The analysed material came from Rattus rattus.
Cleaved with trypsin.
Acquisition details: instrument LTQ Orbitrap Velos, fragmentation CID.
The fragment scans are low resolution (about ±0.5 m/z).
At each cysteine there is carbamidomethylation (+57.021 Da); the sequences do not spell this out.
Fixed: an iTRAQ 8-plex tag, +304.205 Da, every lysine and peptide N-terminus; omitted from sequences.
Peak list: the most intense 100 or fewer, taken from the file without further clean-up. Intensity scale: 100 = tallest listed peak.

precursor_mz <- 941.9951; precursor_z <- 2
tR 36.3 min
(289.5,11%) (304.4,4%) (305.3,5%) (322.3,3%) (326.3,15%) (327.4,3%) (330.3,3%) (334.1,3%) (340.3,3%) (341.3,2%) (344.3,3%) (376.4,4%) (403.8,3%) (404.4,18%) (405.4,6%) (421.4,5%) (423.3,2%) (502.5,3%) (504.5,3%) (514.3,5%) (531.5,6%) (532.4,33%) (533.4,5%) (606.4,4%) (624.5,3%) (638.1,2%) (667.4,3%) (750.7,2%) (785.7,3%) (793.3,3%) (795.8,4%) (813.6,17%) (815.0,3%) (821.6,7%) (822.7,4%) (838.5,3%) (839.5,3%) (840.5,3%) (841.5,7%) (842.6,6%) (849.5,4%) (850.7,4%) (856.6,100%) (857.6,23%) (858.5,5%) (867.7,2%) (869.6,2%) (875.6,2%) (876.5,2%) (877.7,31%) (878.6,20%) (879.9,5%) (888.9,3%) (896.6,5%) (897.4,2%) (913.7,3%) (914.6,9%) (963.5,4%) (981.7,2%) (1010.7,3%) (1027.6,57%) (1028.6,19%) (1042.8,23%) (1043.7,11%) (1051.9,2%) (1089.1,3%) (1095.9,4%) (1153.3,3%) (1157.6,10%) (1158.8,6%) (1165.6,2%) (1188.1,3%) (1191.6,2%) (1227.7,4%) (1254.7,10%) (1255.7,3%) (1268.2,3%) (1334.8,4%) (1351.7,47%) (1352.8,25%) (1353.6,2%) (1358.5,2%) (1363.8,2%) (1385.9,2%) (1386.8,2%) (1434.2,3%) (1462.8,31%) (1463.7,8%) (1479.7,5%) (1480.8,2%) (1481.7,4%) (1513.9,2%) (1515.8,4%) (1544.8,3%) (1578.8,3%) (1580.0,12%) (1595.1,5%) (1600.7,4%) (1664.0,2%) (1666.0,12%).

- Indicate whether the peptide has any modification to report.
  No modifications to list.

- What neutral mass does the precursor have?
  It is 1881.976 Da, since (m/z − 1.00728) × 2 gives that value.

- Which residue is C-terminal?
  It is arginine (R).

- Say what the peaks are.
  y4 at 531.5, y7 +PVE at 856.6, y10 +DAD at 1157.6, y11 +P at 1254.7, y12 +P at 1351.7, y13 +Q at 1479.7, b1 +V at 404.4, b2 +Q at 532.4, b5 +PPD at 841.5, b7 +AD at 1027.6, b10 +PVE at 1352.8, y7-18 at 838.5, y7-17 at 839.5, y13-17 at 1462.8, a1 at 376.4, a2 at 504.5, a5 at 813.6, b1 13C at 405.4, b2 13C at 533.4, y7 13C at 857.6, b7 13C at 1028.6, y11 13C at 1255.7, b10 13C at 1353.6, y13-17 13C at 1463.7, y13 13C at 1480.8

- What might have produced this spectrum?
  VQPPDADPVEIENR - confident, 99%